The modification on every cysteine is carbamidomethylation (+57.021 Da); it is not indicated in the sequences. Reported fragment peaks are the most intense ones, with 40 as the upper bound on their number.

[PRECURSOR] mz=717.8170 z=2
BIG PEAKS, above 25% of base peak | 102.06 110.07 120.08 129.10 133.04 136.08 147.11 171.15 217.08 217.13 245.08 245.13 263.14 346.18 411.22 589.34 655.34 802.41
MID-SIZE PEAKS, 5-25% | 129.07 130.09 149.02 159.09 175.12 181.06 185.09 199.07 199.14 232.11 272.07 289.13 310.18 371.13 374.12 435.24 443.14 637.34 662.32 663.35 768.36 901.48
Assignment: DEECVFPFTYK
Assignment confidence: 0.99
Calculated monoisotopic mass: 1433.6173 Da; Mass error: +1.5 ppm; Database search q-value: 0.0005; Measured neutral mass: 1433.619 Da; Specificity: one end was not made by the enzyme; Order not fixed by the main ion series: D1-E2, P7-F8
Ion assignments: 655.34 is y5; 245.08 is b2; 217.08 is a2; 129.10 is y1-H2O; 120.08 is Imm-F; 802.41 is y6; 136.08 is Imm-Y; 217.13 is int. FP-CO; 102.06 is Imm-E; 147.11 is y1; 411.22 is y3; 245.13 is int. FP; 133.04 is Imm-C(cam); 346.18 is int. PFT; 374.12 is b3; 310.18 is y2; 130.09 is y1-NH3; 901.48 is y7; 637.34 is y5-H2O

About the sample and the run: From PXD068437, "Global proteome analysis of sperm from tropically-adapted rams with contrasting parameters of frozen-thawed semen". Sample: Ovis aries. Recorded for this sample: strain: hair sheep. Proteolytic enzyme: trypsin. Spectra from Q Exactive Plus.